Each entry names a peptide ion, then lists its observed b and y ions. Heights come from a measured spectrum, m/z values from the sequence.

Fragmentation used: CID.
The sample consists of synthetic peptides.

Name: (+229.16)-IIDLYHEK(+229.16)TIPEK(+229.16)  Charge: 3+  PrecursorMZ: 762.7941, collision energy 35
343.254 120 b1+
376.276 280 y1+
456.338 50 b2+
492.789 20 b6++
505.318 40 y2+
557.311 30 b7++
571.365 470 b3+
587.384 300 y6++
602.371 999 y3+
651.905 150 y7++
684.449 150 b4+
715.455 140 y4+
720.435 270 y8++
735.940 210 b8++
786.464 320 b9++
801.966 130 y9++
816.503 140 y5+
843.006 400 b10++
847.513 180 b5+
858.508 779 y10++
891.532 20 b11++
916.022 150 y11++
956.053 240 b12++
972.564 380 y12++
984.572 90 b6+
1113.614 90 b7+
1173.761 40 y6+
1302.803 10 y7+
1439.862 20 y8+
1685.004 20 b10+

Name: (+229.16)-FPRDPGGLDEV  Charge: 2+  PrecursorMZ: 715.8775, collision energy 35
377.239 60 b1+
450.250 10 b6++
475.240 20 y4+
478.761 40 b7++
527.762 10 y10++
535.303 40 b8++
592.817 999 b9++
630.393 50 b3+
657.338 370 b10++
686.336 290 y7+
745.419 340 b4+
801.362 10 y8+
956.515 10 b7+
957.464 10 y9+
1054.516 130 y10+
1069.599 10 b8+
1184.626 10 b9+

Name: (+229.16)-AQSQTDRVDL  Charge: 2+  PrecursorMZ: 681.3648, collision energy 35
247.129 10 y2+
301.207 60 b1+
429.266 80 b2+
467.235 20 y8++
502.298 270 y4+
508.770 250 b7++
516.298 30 b3+
531.265 30 y9++
558.304 130 b8++
615.817 999 b9++
617.325 60 y5+
644.357 180 b4+
718.373 20 y6+
745.404 60 b5+
846.432 20 y7+
860.431 400 b6+
933.464 60 y8+
1061.522 50 y9+
1115.601 10 b8+

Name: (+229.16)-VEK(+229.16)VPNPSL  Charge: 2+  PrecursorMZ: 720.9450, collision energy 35
219.134 20 y2+
316.187 180 y3+
329.239 80 b1+
430.230 40 y4+
458.281 430 b2+
506.334 50 b5++
527.282 160 y5+
563.355 999 b6++
611.882 190 b7++
626.351 40 y6+
655.398 689 b8++
815.539 200 b3+
914.608 609 b4+
983.609 100 y7+
1112.651 150 y8+
1125.703 220 b6+

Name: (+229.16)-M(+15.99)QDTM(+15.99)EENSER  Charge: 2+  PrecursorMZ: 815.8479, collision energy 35
505.264 300 b2+
620.291 799 b3+
634.279 300 y5+
763.322 100 y6+
997.417 100 b6+
1011.405 999 y8+
1126.459 200 b7+
1456.577 100 b10+

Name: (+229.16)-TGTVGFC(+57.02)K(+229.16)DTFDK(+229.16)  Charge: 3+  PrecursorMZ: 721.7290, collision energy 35
331.218 50 b1+
376.276 430 y1+
388.239 20 b2+
489.287 80 b3+
491.303 50 y2+
588.355 70 b4+
606.355 50 y6++
638.371 60 y3+
645.377 50 b5+
655.371 80 b8++
686.371 80 y7++
712.884 430 b9++
739.419 320 y4+
759.905 60 y8++
763.408 40 b10++
788.416 190 y9++
792.445 40 b6+
836.942 70 b11++
837.950 150 y10++
854.446 70 y5+
888.474 40 y11++
894.456 999 b12++
916.984 190 y12++
952.476 20 b7+
1424.761 20 b9+

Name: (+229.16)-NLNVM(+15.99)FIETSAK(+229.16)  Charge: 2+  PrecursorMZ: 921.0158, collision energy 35
344.213 213 b1+
376.276 489 y1+
447.313 234 y2+
457.297 319 b2+
534.345 361 y3+
571.340 701 b3+
635.393 744 y4+
635.849 128 y9++
670.409 999 b4+
749.413 21 y11++
764.435 680 y5+
817.444 383 b5+
877.519 553 y6+
964.512 213 b6+
1024.588 553 y7+
1077.596 298 b7+
1171.623 340 y8+
1206.639 553 b8+
1270.691 106 y9+
1307.687 128 b9+
1384.734 255 y10+
1394.719 106 b10+
1465.756 128 b11+
1497.818 170 y11+

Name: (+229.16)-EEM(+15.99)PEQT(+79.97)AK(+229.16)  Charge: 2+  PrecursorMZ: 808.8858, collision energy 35
359.213 120 b1+
376.276 350 y1+
443.218 20 y5++
447.313 999 y2+
488.255 420 b2+
491.744 80 y6++
565.262 130 y7++
628.327 20 y3+
629.783 90 y8++
635.291 370 b3+
732.344 60 b4+
756.385 80 y4+
861.386 210 b5+
885.428 90 y5+
982.481 350 y6+
989.445 140 b6+
1129.516 70 y7+
1241.496 30 b8+
1258.559 40 y8+

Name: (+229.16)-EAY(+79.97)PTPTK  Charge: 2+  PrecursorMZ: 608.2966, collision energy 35
248.160 170 y2+
272.160 110 y5++
345.213 999 y3+
359.213 210 b1+
393.675 120 y6++
429.194 20 y7++
430.250 150 b2+
446.261 40 y4+
543.314 240 y5+
673.280 529 b3+
770.332 80 b4+
786.343 40 y6+
857.380 130 y7+
871.380 729 b5+
968.433 60 b6+
1069.480 130 b7+

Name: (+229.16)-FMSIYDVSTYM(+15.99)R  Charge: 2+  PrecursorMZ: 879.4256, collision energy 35
377.239 100 b1+
508.279 100 b2+
586.265 20 y4+
595.311 110 b3+
673.297 40 y5+
691.310 20 y11++
708.395 679 b4+
772.366 340 y6+
871.459 20 b5+
887.393 10 y7+
986.485 999 b6+
1050.456 80 y8+
1085.554 120 b7+
1163.540 30 y9+
1172.586 60 b8+
1250.572 60 y10+
1273.634 30 b9+
1381.613 60 y11+
1436.697 10 b10+
1583.732 10 b11+

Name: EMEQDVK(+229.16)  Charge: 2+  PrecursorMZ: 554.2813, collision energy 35
261.090 10 b2+
359.718 50 y4++
376.276 999 y1+
390.133 30 b3+
424.240 70 y5++
475.344 220 y2+
489.760 10 y6++
518.192 30 b4+
590.371 220 y3+
633.218 50 b5+
718.430 90 y4+
732.287 120 b6+
847.472 40 y5+